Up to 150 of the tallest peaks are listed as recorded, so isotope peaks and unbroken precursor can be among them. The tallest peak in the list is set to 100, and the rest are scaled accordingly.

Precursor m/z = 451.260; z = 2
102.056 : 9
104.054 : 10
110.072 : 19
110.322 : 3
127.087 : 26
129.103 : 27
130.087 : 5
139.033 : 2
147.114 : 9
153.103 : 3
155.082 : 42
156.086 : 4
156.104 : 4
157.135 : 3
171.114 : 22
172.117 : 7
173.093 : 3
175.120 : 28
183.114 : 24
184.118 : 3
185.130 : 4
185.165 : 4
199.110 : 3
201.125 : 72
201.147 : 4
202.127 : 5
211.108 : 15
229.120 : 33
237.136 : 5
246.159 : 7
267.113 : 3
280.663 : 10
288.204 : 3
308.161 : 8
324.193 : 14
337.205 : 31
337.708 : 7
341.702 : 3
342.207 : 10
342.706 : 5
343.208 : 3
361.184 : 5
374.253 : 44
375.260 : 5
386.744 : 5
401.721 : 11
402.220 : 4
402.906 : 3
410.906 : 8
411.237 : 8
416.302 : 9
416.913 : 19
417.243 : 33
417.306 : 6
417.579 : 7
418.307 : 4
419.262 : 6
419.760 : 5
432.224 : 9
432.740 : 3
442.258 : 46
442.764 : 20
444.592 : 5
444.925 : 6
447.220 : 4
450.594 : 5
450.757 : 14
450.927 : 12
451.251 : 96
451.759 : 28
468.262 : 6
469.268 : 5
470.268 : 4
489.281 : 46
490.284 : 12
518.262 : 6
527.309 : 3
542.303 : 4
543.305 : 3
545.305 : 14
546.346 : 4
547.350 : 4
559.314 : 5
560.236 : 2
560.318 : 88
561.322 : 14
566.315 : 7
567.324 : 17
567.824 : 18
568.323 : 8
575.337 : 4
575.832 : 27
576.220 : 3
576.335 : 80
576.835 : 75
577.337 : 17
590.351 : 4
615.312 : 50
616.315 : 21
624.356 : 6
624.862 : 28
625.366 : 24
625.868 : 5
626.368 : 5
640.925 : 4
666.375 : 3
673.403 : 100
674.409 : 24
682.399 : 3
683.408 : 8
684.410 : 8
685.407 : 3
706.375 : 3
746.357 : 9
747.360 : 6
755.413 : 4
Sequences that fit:
  EVLADARK, 99%
PTMs: none
Chemical formula: C38H68N12O13
Monoisotopic mass: 900.5029 Da
Cleavages seen: 6 of 7
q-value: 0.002
Protein match: HEPN domain (DEACI_1107, A0A8S0WMC2)
Location: 19-26
Taxon: Acididesulfobacillus acetoxydans
Residues whose order the peaks leave open: A6-R7
Annotated peaks: {"102.056": "a1", "129.103": "y1-H2O", "130.087": "y1-NH3", "147.114": "y1", "157.135": "int. LA-CO", "185.130": "int. LA", "201.125": "a2", "202.127": "a2 M+1", "211.108": "b2-H2O", "229.120": "b2", "280.663": "y5^2", "324.193": "b3-H2O", "337.205": "y6^2", "337.708": "y6^2 M+1", "342.207": "b3", "343.208": "b3 M+1", "374.253": "y3", "386.744": "y7^2", "442.258": "parent-H2O^2", "442.764": "parent-H2O^2 M+1", "489.281": "y4", "490.284": "y4 M+1", "542.303": "y5-H2O", "560.318": "y5", "561.322": "y5 M+1", "673.403": "y6", "674.409": "y6 M+1", "755.413": "b7"}

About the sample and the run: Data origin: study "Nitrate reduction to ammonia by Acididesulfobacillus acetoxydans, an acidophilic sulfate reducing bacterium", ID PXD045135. The sample material stems from Acididesulfobacillus acetoxydans. Recorded for this sample: strain: DSM 29876; material: cells; medium: anoxic basal medium with glycerol and yeast extract; time: mid-exponential phase; treatment: sulfate as electron acceptor (20 mM sulfate). The proteins were cleaved with trypsin. The instrument was Orbitrap Exploris 480, and the fragmentation method was HCD.